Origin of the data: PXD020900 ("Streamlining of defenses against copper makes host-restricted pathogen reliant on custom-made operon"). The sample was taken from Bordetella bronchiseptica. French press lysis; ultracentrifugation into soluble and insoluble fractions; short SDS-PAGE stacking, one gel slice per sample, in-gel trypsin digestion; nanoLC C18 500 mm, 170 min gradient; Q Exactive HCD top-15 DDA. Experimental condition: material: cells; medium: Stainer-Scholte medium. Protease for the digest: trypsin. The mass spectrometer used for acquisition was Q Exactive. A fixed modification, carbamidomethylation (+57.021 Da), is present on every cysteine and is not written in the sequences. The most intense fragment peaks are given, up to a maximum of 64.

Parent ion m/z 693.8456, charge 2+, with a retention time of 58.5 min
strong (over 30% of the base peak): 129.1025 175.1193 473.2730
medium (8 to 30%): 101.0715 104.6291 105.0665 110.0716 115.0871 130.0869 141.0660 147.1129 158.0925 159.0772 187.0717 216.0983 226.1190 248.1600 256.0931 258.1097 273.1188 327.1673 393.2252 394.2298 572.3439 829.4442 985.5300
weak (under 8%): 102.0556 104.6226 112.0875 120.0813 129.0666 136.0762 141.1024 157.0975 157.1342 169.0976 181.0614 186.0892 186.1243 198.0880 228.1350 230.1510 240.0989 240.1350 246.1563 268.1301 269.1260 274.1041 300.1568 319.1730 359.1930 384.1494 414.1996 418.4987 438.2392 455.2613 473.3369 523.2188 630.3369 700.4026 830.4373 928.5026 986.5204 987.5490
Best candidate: ADSQGVEQVPQTK
Conf.: 0.99
Other candidates: none
Calculated mass: 1385.6787 Da
Intensity explained: 50%
Bond coverage: 10 of 12
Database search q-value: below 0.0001
Protein: Fimbrial protein (L490_5450, A0ABR4RJ38)
Taxon: Bordetella bronchiseptica
Measured neutral mass: 1385.677 Da
Residues the ladder does not order: A1-D2, P10-Q11
Fragment matches: y4 (473.2730); y1-18 (129.1025); b2 (187.0717); y9 (985.5300); y7 (829.4442); int. SQG (273.1188); y1 (147.1129); y2 (248.1600); imm(Q) (101.0715); int. PQT (327.1673); b3-18 (256.0931); y1-17 (130.0869); y5 (572.3439); a2 (159.0772); int. QGVE (414.1996); y6 (700.4026); y4-18 (455.2613); y2-18 (230.1510); b3 (274.1041); b4-18 (384.1494); y8 (928.5026); imm(E) (102.0556); y3-17 (359.1930)